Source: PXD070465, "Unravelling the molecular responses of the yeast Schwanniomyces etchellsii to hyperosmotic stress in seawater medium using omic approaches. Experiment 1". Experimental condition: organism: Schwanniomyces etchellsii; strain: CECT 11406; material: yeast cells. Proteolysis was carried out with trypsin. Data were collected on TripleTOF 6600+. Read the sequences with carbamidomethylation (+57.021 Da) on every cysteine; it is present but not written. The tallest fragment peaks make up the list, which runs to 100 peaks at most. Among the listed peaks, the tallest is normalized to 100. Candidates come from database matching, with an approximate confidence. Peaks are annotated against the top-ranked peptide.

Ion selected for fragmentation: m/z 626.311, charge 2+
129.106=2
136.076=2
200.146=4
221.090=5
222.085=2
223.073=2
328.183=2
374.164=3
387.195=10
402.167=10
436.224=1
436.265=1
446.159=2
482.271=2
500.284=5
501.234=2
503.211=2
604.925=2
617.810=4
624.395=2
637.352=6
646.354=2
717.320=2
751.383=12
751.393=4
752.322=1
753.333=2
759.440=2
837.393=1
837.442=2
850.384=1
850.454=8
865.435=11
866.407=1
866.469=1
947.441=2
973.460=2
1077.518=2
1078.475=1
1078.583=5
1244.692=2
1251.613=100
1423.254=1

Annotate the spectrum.
387.195 -> y(3); 500.284 -> y(4); 637.352 -> y(5); 751.383 -> y(6); 850.454 -> y(7); 482.271 -> y(8)++; 1078.583 -> y(9); 402.167 -> b(3); 501.234 -> b(4); 865.435 -> b(7); 1077.518 -> b(9); 617.810 -> precursor-NH3++; 1251.613 -> precursor

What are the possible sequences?
[Acetyl]-MDLVNHLPDR (prob. 99%)

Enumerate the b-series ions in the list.
b3, b4, b7 and b9.